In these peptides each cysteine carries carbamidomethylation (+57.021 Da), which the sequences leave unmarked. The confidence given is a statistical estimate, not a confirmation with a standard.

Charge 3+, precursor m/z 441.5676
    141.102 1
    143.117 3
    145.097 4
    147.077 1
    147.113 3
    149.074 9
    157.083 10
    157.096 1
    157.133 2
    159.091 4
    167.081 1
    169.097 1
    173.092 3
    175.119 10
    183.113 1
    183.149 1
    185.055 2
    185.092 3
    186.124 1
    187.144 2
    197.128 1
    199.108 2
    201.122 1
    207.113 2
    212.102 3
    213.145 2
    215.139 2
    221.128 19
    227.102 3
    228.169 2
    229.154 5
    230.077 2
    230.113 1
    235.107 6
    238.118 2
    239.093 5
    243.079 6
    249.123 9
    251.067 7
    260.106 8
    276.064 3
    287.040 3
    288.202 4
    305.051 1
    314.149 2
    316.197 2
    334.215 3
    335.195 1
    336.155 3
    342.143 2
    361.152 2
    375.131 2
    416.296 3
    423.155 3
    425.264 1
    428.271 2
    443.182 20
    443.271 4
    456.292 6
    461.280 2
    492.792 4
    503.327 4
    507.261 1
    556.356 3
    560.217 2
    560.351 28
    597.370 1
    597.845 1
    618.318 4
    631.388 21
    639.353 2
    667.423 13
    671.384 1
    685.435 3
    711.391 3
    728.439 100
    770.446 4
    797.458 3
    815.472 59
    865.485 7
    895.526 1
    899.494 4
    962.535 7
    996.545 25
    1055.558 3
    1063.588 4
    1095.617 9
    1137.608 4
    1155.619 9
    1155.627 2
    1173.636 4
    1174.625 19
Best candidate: MQTFSPAGSKLR
Assignment confidence: almost certain, 99%
Modified residues: none; Formula: C57H95N17O17S; Precursor mass error: -0.2 ppm; Intensity explained: 58%; Organism: Homo sapiens; Precursor neutral mass: 1321.681 Da; Residues whose order the peaks leave open: M1-Q2
Peak identities:
  728.44 y7
  815.47 y8
  560.35 y5
  631.39 y6
  221.13 internal TF-CO
  1174.63 y11-NH3
  175.12 y1
  249.12 internal TF
  260.11 b2
  962.54 y9
  243.08 b2-NH3
  235.11 internal FS
  288.20 y2
  1063.59 y10
  503.33 y4
  1173.64 y11-H2O
  185.09 internal SP
  336.16 internal TFS
  212.10 internal QT-H2O
  416.30 y3
  797.46 y8-H2O
  207.11 internal FS-CO
  316.20 y6^2
  361.15 b3
  157.10 internal SP-CO
  141.10 internal PA-CO
  169.10 internal PA
  167.08 internal SP-H2O
  230.11 internal QT

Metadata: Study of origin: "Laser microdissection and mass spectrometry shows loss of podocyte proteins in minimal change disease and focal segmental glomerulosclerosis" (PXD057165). The sample derives from Homo sapiens. Sample details: material: kidney glomeruli (laser-microdissected, FFPE biopsy); clinical group: membranous nephropathy. Digested with trypsin. Acquisition instrument: Q Exactive.